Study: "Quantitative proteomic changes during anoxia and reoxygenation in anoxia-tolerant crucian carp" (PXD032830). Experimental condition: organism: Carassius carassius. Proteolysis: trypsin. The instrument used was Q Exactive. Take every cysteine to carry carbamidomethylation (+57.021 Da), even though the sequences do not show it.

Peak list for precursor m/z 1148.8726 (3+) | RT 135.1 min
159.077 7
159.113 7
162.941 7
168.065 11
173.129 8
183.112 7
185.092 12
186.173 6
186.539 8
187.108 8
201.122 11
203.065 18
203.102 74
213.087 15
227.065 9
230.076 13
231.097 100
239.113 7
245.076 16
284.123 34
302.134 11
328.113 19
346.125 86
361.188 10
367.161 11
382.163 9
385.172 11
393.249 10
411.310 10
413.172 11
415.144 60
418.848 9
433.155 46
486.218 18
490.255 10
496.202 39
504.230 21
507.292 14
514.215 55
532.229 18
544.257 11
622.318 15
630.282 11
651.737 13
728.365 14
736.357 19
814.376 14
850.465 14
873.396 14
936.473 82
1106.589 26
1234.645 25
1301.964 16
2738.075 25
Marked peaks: 231.097: b2; 346.125: b3; 936.473: y8; 203.102: a2; 415.144: b4-H2O; 514.215: b5-H2O; 433.155: b4; 284.123: internal DSV-H2O; 1106.589: y10; 1234.645: y12; 504.230: a5; 736.357: y6; 328.113: b3-H2O; 203.065: internal DS; 532.229: b5; 245.076: internal ED; 213.087: b2-H2O; 622.318: y5; 507.292: y4; 230.076: internal ND; 201.122: internal SI; 302.134: internal DSV; 361.188: internal NFV; 393.249: y3; 227.065: internal ED-H2O; 187.108: internal SV; 173.129: internal SI-CO; 183.112: internal SI-H2O; 239.113: internal TH; 159.113: internal SV-CO
Candidates: {"TEDSVVSSDFIGDTHSSIFDAGAGISLNDNFVK": 0.90}
Precursor mass error: -1.3 ppm
Bond coverage: 11 of 32
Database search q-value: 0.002